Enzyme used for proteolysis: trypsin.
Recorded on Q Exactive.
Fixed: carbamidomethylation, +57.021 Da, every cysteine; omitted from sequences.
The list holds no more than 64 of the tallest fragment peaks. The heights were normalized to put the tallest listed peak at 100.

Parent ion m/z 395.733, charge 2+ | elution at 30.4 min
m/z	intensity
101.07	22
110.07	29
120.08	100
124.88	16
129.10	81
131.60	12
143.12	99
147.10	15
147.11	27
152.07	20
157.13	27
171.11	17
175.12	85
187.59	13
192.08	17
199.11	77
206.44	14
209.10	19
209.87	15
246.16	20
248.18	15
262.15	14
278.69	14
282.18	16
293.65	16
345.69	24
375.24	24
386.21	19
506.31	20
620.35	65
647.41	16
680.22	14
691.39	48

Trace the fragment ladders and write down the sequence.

A precursor at m/z 395.733 with charge 2+ means a neutral mass of 789.451 Da.

In the y series, reading runs from the C-terminus and begins at water plus a proton (19.018):
y1 175.12: +156.10 = R
y2 246.16: +71.04 = A
y4 506.31: +260.15 = perhaps F + L/I (order unknown)
y5 620.35: +114.04 = N
y6 691.39: +71.04 = A
Gap from the last y ion to MH+: 99.07 = V

What the steps support is VAN[260.15 Da]AR; they leave the rest open.

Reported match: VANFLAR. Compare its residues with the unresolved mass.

260.15: FL, 260.152 by calculation
Its calculated mass is 789.450 Da, and the precursor gives 789.451.

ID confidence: 98%
Peak assignments:
ion	m/z
imm. F	120.08
a(2)	143.12
b(2)	171.11
y(1)	175.12
y(2)	246.16
y(4)	506.31
y(5)	620.35
y(6)	691.39